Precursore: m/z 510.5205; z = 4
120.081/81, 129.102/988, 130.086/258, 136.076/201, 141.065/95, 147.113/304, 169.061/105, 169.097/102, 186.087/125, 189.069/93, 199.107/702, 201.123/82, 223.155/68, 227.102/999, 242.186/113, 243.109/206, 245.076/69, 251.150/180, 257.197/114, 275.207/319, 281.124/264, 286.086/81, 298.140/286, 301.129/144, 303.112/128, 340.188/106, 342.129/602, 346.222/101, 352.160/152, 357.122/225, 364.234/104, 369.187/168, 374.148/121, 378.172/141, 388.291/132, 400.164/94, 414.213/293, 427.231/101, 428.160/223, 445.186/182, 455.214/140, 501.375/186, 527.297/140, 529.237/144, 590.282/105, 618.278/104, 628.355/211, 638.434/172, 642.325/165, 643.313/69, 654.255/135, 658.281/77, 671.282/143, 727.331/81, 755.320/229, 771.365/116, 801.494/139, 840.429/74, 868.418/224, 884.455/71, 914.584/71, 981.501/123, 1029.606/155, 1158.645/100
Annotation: 147.113 = y_1 +K; 275.207 = y_2 +K; 388.291 = y_3 +I; 501.375 = y_4 +L; 638.434 = y_5 +H; 801.494 = y_6 +Y; 914.584 = y_7 +L; 1029.606 = y_8 +D; 1158.645 = y_9 +E; 628.355 = y_10++ +P; 186.087 = b_2 +AN; 243.109 = b_3 +G; 374.148 = b_4 +M; 445.186 = b_5 +A; 671.282 = b_7 +PE; 129.102 = y_1-H2O; 130.086 = y_1-NH3; 257.197 = y_2-H2O; 169.061 = b_2-NH3; 357.122 = b_4-NH3; 428.160 = b_5-NH3; 654.255 = b_7-NH3; 298.140 = int. APE; 303.112 = int. NGM; 340.188 = int. PEI; 342.129 = int. PED; 364.234 = int. HLI; 414.213 = int. LYH; 455.214 = int. IPED; 527.297 = int. LYHL; 529.237 = int. DLYH; 618.278 = int. PEDLY; 136.076 = immonium Y
Match: ANGMAPEIPEDLYHLIKK - 99%
Precursor mass error: -1.4 ppm
Intensity explained: 57%
Precursor neutral mass: 2038.053 Da

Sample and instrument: Protein cleavage by trypsin. Precursors were fragmented using HCD; instrument: Q Exactive.